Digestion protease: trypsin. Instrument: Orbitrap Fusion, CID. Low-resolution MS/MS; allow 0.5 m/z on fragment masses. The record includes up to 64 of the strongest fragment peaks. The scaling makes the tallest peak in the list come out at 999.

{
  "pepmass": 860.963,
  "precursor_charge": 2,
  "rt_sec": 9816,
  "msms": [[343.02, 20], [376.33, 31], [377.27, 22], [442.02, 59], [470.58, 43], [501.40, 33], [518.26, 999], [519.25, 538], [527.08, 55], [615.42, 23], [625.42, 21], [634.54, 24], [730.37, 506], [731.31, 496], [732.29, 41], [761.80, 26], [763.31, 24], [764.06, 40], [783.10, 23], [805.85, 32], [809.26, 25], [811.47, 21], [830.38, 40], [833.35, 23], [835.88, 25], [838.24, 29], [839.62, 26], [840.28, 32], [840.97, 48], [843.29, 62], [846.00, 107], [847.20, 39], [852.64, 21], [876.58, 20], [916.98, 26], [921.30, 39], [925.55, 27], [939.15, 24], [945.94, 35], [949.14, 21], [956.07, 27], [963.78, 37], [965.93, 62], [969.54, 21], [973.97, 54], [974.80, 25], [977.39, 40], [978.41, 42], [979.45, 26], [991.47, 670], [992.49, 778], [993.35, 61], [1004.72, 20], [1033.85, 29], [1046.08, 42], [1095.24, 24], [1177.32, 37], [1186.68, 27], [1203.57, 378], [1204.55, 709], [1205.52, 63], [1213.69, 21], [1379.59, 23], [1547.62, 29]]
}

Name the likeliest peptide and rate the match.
{"[+229.1629]-ISGFELDPDPFVR": 0.90}

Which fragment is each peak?
518.26: y4 | 730.37: y6 | 763.31: b5 | 876.58: b6 | 991.47: b7 | 1203.57: b9 | 615.42: y5-H2O